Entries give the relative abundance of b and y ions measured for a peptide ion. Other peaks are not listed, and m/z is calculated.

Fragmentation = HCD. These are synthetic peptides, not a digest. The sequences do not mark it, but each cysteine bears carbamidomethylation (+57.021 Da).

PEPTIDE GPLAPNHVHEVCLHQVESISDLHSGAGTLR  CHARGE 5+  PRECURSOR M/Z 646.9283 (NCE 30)
(155.081,77) b2+
(175.119,11) y1+
(268.166,43) b3+
(339.203,19) b4+
(399.714,41) y8++
(446.272,6) y4+
(456.257,49) y9++
(517.309,6) y5+
(557.286,15) y11++
(563.947,1) b15+++
(574.331,37) y6+
(596.970,2) b16+++
(602.975,6) y17+++
(613.828,2) y12++
(656.317,6) b12++
(657.344,14) y13++
(661.363,100) y7+
(687.357,2) b7+
(694.013,4) y19+++
(712.859,11) b13++
(721.865,19) y14++
(727.036,5) y20+++
(771.400,17) y15++
(774.043,6) b21+++
(781.388,5) b14++
(798.422,22) y8+
(815.736,28) y22+++
(835.429,13) y16++
(848.759,8) y23+++
(894.445,4) y24+++
(903.958,7) y17++
(911.506,7) y9+
(1040.516,3) y19++
(1113.565,10) y11+
(1313.681,2) y13+

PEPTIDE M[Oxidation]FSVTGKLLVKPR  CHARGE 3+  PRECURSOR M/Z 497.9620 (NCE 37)
(175.119,27) y1+
(250.171,3) y4++
(272.172,35) y2+
(295.111,18) b2+
(306.713,8) y5++
(363.255,11) y6++
(382.143,7) b3+
(400.267,53) y3+
(427.303,7) y7++
(455.813,11) y8++
(497.276,6) b9++
(499.335,96) y4+
(506.337,35) y9++
(555.872,11) y10++
(599.388,21) y11++
(612.419,100) y5+
(672.922,6) y12++
(725.503,62) y6+
(767.376,1) b7+
(853.598,6) y7+
(880.460,2) b8+
(910.620,18) y8+
(1011.667,22) y9+
(1110.736,2) y10+

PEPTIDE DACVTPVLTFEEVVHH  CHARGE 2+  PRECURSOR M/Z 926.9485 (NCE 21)
(156.077,17) y1+
(347.102,39) b3+
(392.204,6) y3+
(446.170,50) b4+
(547.218,90) b5+
(653.843,24) y11++
(704.367,30) y12++
(743.339,13) b7+
(753.901,10) y13++
(833.917,32) y14++
(856.423,24) b8+
(869.435,13) y15++
(896.426,20) y7+
(997.474,16) y8+
(1110.558,17) y9+
(1306.679,100) y11+
(1407.727,36) y12+

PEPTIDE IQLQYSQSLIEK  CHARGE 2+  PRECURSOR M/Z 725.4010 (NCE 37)
(147.113,9) y1+
(242.150,100) b2+
(276.155,15) y2+
(355.234,11) b3+
(389.239,15) y3+
(483.293,1) b4+
(502.324,9) y4+
(589.356,15) y5+
(717.414,5) y6+
(804.446,21) y7+
(967.509,24) y8+
(1095.568,8) y9+
(1208.652,15) y10+

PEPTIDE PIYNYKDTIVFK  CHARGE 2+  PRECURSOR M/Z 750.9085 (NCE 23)
(211.144,29) b2+
(294.181,43) y2+
(607.381,14) y5+
(645.840,100) y10++
(702.382,14) y11++
(850.503,14) y7+
(1207.636,14) b10+
(1290.673,29) y10+